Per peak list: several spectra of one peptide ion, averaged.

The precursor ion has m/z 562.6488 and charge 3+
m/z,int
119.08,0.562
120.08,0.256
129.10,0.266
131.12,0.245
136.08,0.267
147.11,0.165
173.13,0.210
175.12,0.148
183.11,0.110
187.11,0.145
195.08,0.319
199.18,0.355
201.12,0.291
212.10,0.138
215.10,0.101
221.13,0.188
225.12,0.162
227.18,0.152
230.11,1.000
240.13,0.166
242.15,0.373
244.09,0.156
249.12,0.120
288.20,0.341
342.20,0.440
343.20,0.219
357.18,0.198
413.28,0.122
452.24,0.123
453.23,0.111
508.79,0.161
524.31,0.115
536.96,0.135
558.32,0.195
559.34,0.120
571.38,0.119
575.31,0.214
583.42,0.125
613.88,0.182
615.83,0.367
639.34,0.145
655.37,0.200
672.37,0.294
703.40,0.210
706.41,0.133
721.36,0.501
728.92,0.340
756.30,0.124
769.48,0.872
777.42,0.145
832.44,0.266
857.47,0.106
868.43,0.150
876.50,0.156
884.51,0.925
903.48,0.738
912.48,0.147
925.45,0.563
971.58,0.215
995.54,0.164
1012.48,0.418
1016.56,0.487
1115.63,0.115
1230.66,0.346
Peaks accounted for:
| m/z | ion |
|---|---|
| 147.11 | y1 |
| 575.31 | y5 |
| 703.40 | y6 |
| 832.44 | y7 |
| 903.48 | y8 |
| 452.24 | y8 2+ |
| 1016.56 | y9 |
| 508.79 | y9 2+ |
| 1115.63 | y10 |
| 558.32 | y10 2+ |
| 1230.66 | y11 |
| 615.83 | y11 2+ |
| 728.92 | y13 2+ |
| 230.11 | b2 |
| 343.20 | b3 |
| 129.10 | y1-H2O |
| 212.10 | b2-H2O |
| 342.20 | int(LID) |
Top hit: TQLIDVIAEKAELS(+27.99)K
Reliability: confident
Matched intensity: 34%
Cleavages seen: 10 of 14
Stretches of unproven order: T1-Q2, A11-S14

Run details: Sample species: Escherichia coli. Fragmentation | HCD.